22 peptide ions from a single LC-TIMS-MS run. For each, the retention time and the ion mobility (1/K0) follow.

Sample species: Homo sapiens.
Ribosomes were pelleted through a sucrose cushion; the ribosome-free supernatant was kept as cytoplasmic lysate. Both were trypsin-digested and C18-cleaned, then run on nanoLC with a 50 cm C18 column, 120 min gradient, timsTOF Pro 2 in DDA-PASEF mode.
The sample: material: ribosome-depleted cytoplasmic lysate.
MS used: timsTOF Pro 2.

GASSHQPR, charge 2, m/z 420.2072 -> 1/K0 0.738, RT 0.6 min
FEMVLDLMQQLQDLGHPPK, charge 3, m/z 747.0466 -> 1/K0 0.981, RT 104.8 min
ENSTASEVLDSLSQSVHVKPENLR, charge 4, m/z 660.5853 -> 1/K0 0.900, RT 82.2 min
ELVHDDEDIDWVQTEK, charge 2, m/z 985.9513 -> 1/K0 1.137, RT 61.1 min
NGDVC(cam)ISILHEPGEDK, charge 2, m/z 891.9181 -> 1/K0 1.087, RT 58.9 min
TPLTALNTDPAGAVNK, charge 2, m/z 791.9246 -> 1/K0 1.026, RT 60.3 min
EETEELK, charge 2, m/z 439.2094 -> 1/K0 0.802, RT 12.9 min
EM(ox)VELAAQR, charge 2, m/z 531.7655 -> 1/K0 0.834, RT 27.5 min
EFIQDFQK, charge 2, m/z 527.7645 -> 1/K0 0.846, RT 51.4 min
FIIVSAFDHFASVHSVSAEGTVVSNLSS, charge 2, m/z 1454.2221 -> 1/K0 1.520, RT 103.6 min
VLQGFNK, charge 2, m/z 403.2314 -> 1/K0 0.741, RT 26.9 min
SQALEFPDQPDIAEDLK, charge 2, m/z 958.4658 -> 1/K0 1.136, RT 84.8 min
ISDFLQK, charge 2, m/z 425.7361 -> 1/K0 0.755, RT 43.1 min
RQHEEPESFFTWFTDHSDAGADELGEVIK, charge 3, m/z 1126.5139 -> 1/K0 1.121, RT 98.9 min
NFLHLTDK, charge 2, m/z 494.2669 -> 1/K0 0.819, RT 42.8 min
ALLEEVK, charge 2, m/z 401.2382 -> 1/K0 0.766, RT 39.5 min
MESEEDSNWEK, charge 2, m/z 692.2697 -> 1/K0 0.934, RT 24.4 min
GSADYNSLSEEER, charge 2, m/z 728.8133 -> 1/K0 0.957, RT 29.0 min
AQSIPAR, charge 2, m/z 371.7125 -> 1/K0 0.717, RT 13.7 min
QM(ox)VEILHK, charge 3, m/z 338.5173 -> 1/K0 0.670, RT 24.7 min
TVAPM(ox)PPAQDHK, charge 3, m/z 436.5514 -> 1/K0 0.765, RT 17.1 min
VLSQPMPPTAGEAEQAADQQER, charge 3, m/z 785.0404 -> 1/K0 0.952, RT 55.2 min